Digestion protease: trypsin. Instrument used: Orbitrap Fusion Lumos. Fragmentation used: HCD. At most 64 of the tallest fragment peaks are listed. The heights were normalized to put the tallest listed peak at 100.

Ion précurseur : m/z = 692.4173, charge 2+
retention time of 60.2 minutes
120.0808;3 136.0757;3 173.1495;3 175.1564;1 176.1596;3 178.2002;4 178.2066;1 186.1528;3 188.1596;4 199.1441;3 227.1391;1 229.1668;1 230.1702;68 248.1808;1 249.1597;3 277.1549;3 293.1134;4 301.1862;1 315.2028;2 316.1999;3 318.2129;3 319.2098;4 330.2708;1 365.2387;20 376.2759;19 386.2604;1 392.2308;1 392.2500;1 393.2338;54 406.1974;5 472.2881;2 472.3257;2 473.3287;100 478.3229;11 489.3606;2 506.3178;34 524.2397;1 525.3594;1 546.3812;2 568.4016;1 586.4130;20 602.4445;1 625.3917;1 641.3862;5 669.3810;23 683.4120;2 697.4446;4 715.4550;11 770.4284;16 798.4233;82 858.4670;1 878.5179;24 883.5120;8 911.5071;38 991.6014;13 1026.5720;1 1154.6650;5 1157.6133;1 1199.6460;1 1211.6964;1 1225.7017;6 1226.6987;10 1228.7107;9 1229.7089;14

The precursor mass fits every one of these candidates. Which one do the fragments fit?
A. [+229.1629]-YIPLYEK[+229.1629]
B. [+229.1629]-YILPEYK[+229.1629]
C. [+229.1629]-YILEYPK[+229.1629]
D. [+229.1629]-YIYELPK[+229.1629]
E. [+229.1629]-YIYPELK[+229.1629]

Candidate D: [+229.1629]-YIYELPK[+229.1629].

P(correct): 99%
Marked peaks: 376.2759 (y1) | 473.3287 (y2) | 586.4130 (y3) | 715.4550 (y4) | 878.5179 (y5) | 991.6014 (y6) | 393.2338 (b1) | 506.3178 (b2) | 669.3810 (b3) | 798.4233 (b4) | 911.5071 (b5) | 568.4016 (y3-H2O) | 697.4446 (y4-H2O) | 365.2387 (a1) | 478.3229 (a2) | 641.3862 (a3) | 770.4284 (a4) | 883.5120 (a5) | 683.4120 (parent-H2O^2) | 249.1597 (int. IY-CO) | 277.1549 (int. IY) | 293.1134 (int. YE) | 406.1974 (int. IYE) | 136.0757 (imm(Y)) | 230.1702 (tag ion)